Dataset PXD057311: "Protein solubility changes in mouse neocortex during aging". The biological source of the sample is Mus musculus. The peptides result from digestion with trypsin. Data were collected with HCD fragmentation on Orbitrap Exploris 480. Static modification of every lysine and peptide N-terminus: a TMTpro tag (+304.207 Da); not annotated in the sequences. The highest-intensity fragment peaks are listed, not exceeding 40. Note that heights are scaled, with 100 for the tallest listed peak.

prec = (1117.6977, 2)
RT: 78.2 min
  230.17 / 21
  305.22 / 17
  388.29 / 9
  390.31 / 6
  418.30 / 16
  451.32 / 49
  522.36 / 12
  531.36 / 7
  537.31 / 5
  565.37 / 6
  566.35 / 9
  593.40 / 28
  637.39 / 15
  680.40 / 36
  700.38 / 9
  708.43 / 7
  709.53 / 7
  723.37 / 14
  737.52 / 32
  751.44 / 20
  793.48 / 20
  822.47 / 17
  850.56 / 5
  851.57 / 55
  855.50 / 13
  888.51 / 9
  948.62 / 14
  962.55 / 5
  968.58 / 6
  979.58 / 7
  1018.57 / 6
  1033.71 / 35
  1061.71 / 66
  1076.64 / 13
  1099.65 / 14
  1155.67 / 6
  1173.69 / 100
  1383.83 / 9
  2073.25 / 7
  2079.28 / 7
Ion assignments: y1 +K (451.32), y2 +D (566.35), y3 +A (637.39), y5 +GV (793.48), y7 +SV (979.58), y8 +P (1076.64), y9 +P (1173.69), y11 +PL (1383.83), b1 +K (737.52), b2 +N (851.57), b3 +P (948.62), b4 +L (1061.71), y7-17 (962.55), y9-18 (1155.67), a1 (709.53), a4 (1033.71), PPSVGV internal (537.31), intact tag (305.22)
Top candidate: KNPLPPSVGVADK
Est. probability: 99%
PTMs: only the fixed ones
Formula: C83[13C]21H175N19[15N]6O27
Theoretical neutral mass: 2233.3616 Da
Error: +8.6 ppm
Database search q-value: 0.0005
Protein: SERPINE1 mRNA-binding protein 1 (Serbp1, Q9CY58)
Taxon: Mus musculus